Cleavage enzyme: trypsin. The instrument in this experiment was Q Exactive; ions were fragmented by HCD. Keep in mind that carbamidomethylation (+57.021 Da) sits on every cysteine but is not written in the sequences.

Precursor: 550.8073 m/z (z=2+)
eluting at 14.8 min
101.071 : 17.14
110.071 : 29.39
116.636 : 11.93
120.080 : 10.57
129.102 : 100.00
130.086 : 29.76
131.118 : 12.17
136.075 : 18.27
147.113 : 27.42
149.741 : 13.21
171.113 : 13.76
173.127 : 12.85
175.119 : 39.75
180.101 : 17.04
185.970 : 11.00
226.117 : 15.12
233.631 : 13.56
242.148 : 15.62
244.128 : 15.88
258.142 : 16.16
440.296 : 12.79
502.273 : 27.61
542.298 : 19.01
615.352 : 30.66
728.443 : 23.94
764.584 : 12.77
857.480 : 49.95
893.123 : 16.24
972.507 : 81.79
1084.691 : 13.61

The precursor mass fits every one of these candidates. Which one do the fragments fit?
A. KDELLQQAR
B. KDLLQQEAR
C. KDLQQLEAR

Choice A (KDELLQQAR). The counts of b and y ions that match are 7 for A, 4 for B and 4 for C.

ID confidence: near certain
Interpreted peaks: {"y1": 175.119, "y4": 502.273, "y5": 615.352, "y6": 728.443, "y7": 857.480, "y8": 972.507, "b2": 244.128, "b2-H2O": 226.117, "precursor-NH3++": 542.298, "int LQ": 242.148, "imm. Q": 101.071}